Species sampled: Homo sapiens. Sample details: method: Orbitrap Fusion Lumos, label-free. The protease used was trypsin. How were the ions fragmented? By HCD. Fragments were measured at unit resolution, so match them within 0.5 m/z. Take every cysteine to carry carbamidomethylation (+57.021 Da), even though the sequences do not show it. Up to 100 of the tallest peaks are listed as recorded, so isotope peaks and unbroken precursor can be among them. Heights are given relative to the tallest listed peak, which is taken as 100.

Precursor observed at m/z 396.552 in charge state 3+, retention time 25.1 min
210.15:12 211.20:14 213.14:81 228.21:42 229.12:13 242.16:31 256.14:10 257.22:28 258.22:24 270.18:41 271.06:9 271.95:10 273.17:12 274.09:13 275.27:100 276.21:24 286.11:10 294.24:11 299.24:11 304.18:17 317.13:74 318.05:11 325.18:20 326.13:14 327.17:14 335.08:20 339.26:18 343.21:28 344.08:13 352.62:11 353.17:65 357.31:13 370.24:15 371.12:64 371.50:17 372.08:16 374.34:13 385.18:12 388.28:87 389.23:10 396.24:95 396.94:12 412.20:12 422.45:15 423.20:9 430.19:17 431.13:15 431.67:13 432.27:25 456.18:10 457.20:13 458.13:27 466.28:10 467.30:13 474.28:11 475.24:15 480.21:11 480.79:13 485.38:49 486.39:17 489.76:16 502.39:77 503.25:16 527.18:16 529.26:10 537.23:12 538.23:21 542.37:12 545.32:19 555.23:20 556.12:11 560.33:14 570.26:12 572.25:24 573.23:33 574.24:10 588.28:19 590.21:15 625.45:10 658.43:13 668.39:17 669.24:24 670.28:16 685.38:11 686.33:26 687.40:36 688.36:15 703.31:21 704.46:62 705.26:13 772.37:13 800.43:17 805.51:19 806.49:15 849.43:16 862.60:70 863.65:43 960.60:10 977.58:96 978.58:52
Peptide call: LPDGTW[Oxidation]NLKK
Assignment confidence: good, 90%
Elemental formula: C54H86N14O16 | Protein match: Dual specificity tyrosine-phosphorylation-regulated kinase 1A (DYRK1A, Q13627) | Organism: Homo sapiens | Precursor neutral mass: 1186.634 Da
Labelled peaks:
211.20  b2
257.22  y2-H2O
275.27  y2
388.28  y3
389.23  y3 13C
502.39  y4
503.25  y4 13C
686.33  b6
704.46  y5
800.43  b7
805.51  y6
862.60  y7
863.65  y7 13C
977.58  y8
978.58  y8 13C